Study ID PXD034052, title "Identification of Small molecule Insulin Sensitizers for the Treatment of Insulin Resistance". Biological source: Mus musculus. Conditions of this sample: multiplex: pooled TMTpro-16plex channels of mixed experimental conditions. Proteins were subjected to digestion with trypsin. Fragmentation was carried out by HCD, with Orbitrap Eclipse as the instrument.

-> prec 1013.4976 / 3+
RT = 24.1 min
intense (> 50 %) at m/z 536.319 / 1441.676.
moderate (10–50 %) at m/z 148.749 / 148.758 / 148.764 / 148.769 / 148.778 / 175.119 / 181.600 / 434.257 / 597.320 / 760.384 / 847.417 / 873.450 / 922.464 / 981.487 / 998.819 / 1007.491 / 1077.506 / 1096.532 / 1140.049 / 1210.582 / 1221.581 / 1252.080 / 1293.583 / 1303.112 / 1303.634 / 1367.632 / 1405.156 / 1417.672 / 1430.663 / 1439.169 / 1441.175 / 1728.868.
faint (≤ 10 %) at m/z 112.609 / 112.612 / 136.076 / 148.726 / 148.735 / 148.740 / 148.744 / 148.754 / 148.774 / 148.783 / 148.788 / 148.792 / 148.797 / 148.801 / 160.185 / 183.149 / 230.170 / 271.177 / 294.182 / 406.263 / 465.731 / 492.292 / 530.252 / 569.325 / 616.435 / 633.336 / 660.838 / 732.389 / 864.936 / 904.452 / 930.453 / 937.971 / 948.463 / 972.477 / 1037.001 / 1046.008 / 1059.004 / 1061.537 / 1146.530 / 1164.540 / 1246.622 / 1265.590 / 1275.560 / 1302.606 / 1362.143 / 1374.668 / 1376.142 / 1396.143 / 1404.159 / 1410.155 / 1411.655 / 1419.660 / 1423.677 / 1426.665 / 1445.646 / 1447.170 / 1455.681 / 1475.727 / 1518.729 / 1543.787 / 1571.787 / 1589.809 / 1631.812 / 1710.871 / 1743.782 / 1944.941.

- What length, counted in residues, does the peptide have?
  A total of 24 residues.

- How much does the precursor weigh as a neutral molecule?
  3037.471 Da, found by subtracting 1.00728 from the m/z and multiplying the difference by 3.

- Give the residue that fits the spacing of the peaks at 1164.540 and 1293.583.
  The spacing comes out at 129.043. That corresponds to glutamate (E), residue mass 129.043.

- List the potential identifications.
  - (+304.21)-EYYSTESEPLTNGGQRPSSDTFLR	0.99

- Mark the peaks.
  y4 = 536.32, y16^2+ = 873.45, y23^2+ = 1303.11, y8 = 922.46, b1 = 434.26, y1 = 175.12, y18^2+ = 981.49, b8 = 1293.58, y16-NH3 = 1728.87, b2 = 597.32, b20^2+ = 1252.08, y21^2+ = 1140.05, y22^2+ = 1221.58, y13-NH3 = 1417.67, b3 = 760.38, y12-NH3 = 1303.63, precursor-H2O^3+ = 1007.49, y20^2+ = 1096.53, b4 = 847.42, b6 = 1077.51, b22-NH3^2+ = 1367.63, y14-NH3 = 1518.73, y16-NH3^2+ = 864.94, b7 = 1164.54, y18-NH3 = 1944.94, imm(Y) = 136.08, y9-NH3 = 1061.54, a1 = 406.26, b5-H2O = 930.45, b5 = 948.46, a8 = 1265.59, a2 = 569.33, y17^2+ = 937.97, b21^2+ = 1302.61, b7-H2O = 1146.53, a3 = 732.39, y19-H2O^2+ = 1037.00, y12^2+ = 660.84, b8-H2O = 1275.56, y8-H2O = 904.45, y2-NH3 = 271.18, y19^2+ = 1046.01, y18-H2O^2+ = 972.48, b22^2+ = 1376.14, y15-NH3 = 1631.81, b16^2+ = 1059.00, y11-NH3 = 1246.62, y5-H2O = 633.34, b23-H2O^2+ = 1423.68